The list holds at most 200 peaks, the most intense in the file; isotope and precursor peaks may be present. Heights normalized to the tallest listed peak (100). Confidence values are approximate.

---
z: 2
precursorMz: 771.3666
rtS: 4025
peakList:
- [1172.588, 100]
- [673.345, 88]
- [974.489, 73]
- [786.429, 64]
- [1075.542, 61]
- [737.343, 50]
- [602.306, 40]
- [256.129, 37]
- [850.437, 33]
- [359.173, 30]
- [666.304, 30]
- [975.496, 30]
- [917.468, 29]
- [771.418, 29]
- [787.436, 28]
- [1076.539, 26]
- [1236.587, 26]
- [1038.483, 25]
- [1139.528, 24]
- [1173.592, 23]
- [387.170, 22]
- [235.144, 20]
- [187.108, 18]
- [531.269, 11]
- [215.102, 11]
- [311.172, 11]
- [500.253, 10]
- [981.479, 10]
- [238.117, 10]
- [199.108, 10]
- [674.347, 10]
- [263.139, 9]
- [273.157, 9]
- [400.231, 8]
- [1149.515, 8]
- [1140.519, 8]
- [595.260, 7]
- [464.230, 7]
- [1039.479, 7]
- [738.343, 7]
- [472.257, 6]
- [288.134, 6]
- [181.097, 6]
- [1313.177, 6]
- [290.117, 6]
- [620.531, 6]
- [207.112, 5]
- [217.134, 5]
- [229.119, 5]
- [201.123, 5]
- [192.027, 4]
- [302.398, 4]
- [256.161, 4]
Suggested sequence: GTFPTGMLAAMAAM(ox)R [strong, 90%] / GTFPTGMLAAM(ox)AAMR [very weak, 10%]
PTMs: oxidation on M14 | Calculated mass: 1540.7200 Da | Protein: Mitochondrial phosphate transporter (LMXM_34_4430, E9B6X2) | Species: Leishmania mexicana | Stretches of unproven order: G1-F3, A12-R15
Assignments under the best match:
238.12,int. PTG-H2O
256.13,int. PTG
288.13,b3-H2O
290.12,int. TGM
387.17,int. PTGM
400.23,y4-CH4SO
464.23,y4
500.25,int. PTGML
531.27,y5-CH4SO
595.26,y5
602.31,y6-CH4SO
666.30,y6
673.35,y7-CH4SO
674.35,y7-CH4SO isotope
737.34,y7
738.34,y7 isotope
786.43,y8-CH4SO
787.44,y8-CH4SO isotope
850.44,y8
917.47,y9-CH4SO
974.49,y10-CH4SO
975.50,y10-CH4SO isotope
981.48,y9
1038.48,y10
1039.48,y10 isotope
1075.54,y11-CH4SO
1076.54,y11-CH4SO isotope
1139.53,y11
1172.59,y12-CH4SO
1173.59,y12-CH4SO isotope
1236.59,y12

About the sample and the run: The biological source of the sample is Leishmania mexicana MHOM/GT/2001/U1103. Recorded for this sample: strain: MHOM/GT/2001/U1103 Cas9 T7; material: flagellar skeletons (axonemes) of promastigotes; genotype: parental (Cas9 T7); extract: detergent- and salt-insoluble flagellar skeleton fraction. Enzyme: trypsin. Run on Q Exactive, fragmented with HCD.